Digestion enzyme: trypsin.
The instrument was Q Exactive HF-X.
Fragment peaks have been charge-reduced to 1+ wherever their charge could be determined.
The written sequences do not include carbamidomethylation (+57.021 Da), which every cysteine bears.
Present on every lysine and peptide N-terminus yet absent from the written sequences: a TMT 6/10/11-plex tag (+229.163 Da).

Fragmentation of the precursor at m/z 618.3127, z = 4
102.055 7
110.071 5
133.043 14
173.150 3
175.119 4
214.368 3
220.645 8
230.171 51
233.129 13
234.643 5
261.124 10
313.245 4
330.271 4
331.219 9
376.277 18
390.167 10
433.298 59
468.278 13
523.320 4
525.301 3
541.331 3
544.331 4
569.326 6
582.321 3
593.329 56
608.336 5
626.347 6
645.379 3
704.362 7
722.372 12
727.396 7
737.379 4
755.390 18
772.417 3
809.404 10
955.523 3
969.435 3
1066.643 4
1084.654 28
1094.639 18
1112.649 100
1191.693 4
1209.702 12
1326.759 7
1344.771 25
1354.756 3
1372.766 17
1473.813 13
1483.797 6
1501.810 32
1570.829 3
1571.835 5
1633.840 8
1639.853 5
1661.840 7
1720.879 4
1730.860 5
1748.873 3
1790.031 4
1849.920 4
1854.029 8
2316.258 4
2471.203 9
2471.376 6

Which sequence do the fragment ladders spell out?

With m/z 618.3127 and charge 4+, the precursor has a neutral mass of 2469.222 Da.

Series: y; read from: C-terminus; start: water plus a proton (19.018):
y1 376.277: +357.259 = K(+229.16)
y2 433.298: +57.021 = G
y3 593.329: +160.031 = C(+57.02)
y4 722.372: +129.043 = E
y5 809.404: +87.032 = S
y6 969.435: +160.031 = C(+57.02)
From the final y ion to the whole peptide (MH+): 1500.79 = a gap that this step does not resolve

b series, N-terminal residue first, counted from a proton (1.007):
b1 331.219: +330.212 = T with the terminal +229.16
b2 468.278: +137.059 = H
b3 569.326: +101.048 = T
b4 626.347: +57.021 = G
b5 755.390: +129.043 = E
b6 1112.649: +357.259 = K(+229.16)
b7 1209.702: +97.053 = P
b8 1372.766: +163.064 = Y
b9 1501.810: +129.044 = E
b10 1661.840: +160.030 = C(+57.02)
b11 1748.873: +87.033 = S

THTGEKPYECSECGK, calculated mass 2469.224 Da, is the peptide that was matched.

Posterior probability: 99%
Identified fragments: y1 (376.277), y2 (433.298), y3 (593.329), y4 (722.372), y5 (809.404), y6 (969.435), b1 (331.219), b2 (468.278), b2(2+) (234.643), b3 (569.326), b4 (626.347), b5 (755.390), b6 (1112.649), b7 (1209.702), b8 (1372.766), b9 (1501.810), b10 (1661.840), b11 (1748.873), y4-18 (704.362), b4-18 (608.336), b5-18 (737.379), b6-18 (1094.639), b7-18 (1191.693), b8-18 (1354.756), b9-18 (1483.797), b11-18 (1730.860), a3 (541.331), a5 (727.396), a6 (1084.654), a8 (1344.771), a9 (1473.813), a10 (1633.840), a11 (1720.879), internal PY-28 (233.129), internal PY (261.124), internal PYE (390.167), internal GEK (544.331), internal TGEK (645.379), imm(E) (102.055), imm(H) (110.071), imm(C(cam)) (133.043), intact tag (230.171)